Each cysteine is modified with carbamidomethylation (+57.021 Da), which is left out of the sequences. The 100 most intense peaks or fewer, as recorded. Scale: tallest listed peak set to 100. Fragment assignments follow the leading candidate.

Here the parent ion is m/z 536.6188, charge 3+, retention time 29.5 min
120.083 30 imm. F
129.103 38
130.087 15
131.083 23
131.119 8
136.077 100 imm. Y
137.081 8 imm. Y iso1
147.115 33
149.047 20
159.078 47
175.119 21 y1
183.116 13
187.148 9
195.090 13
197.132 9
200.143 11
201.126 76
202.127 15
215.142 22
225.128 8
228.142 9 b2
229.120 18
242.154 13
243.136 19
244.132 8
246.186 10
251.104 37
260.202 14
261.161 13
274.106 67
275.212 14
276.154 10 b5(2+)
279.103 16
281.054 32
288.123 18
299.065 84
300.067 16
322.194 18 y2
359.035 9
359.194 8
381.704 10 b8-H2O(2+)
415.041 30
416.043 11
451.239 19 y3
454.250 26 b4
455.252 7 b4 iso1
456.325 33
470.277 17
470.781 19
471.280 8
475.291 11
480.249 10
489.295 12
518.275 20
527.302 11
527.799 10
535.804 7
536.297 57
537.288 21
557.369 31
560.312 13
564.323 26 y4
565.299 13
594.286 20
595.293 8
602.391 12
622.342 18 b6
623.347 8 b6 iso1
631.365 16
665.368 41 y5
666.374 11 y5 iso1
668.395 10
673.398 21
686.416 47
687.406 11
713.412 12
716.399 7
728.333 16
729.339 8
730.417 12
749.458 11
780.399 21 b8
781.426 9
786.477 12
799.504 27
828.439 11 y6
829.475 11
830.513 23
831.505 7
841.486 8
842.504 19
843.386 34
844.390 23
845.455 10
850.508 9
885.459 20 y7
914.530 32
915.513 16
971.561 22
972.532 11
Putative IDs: {"ARPEPATGYTLEFR": "high, 99%"}
Mass error: +15.0 ppm
Matched intensity: 21%
Source protein: Fascin (FSCN1, Q16658)
Taxon: Homo sapiens
Specificity: one end was not made by the enzyme
Residues the ladder does not order: A1-R2, P3-E4

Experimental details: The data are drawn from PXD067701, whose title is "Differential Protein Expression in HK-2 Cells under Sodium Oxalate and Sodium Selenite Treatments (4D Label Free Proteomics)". Origin (species): Homo sapiens. Sample details: strain: HK-2; material: cells. The digest was prepared with trypsin. The spectra come from Q Exactive, and fragmentation was by HCD.